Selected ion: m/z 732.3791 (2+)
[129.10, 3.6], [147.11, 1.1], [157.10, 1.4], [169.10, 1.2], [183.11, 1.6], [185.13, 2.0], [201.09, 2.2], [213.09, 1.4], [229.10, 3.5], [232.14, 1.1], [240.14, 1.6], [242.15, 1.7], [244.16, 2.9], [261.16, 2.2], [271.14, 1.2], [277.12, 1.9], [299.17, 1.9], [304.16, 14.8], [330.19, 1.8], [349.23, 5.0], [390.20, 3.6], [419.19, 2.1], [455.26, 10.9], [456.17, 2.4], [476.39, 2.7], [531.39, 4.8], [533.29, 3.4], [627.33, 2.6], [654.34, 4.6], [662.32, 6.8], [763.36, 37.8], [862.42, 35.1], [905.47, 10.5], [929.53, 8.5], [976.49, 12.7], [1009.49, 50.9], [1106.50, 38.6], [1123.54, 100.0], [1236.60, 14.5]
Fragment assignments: {"y2 +ER": 304.16, "y3 +D": 419.19, "y5 +KD": 662.32, "y6 +T": 763.36, "y7 +V": 862.42, "y8 +F": 1009.49, "y9 +N": 1123.54, "y10 +I": 1236.60, "y11(2+) +A": 654.34, "b2 +GV": 157.10, "b5 +AIN": 455.26, "y9-17": 1106.50, "a2": 129.10, "int AI": 185.13, "int AIN": 299.17}
Best match: GVAINFVTKDDER - 0.99
Modifications: none
Formula: C63H102N18O22
Precursor mass error: +1.4 ppm
Backbone bonds with an ion: 9 of 12
Protein match: RNA helicase (CHLRE_06g298650v5, A0A2K3DQS2)
Neutral mass: 1462.744 Da
Order not shown by the fragments: G1-V2, K9-D10, E12-R13

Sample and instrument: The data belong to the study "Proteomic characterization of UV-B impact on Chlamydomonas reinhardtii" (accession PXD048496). The material is from Chlamydomonas reinhardtii. Recorded for this sample: material: cells, membrane-enriched pellet; treatment: control (UV-B blocked); time: 16 h; medium: High Salt Medium. Digest: trypsin. Run on Q Exactive HF.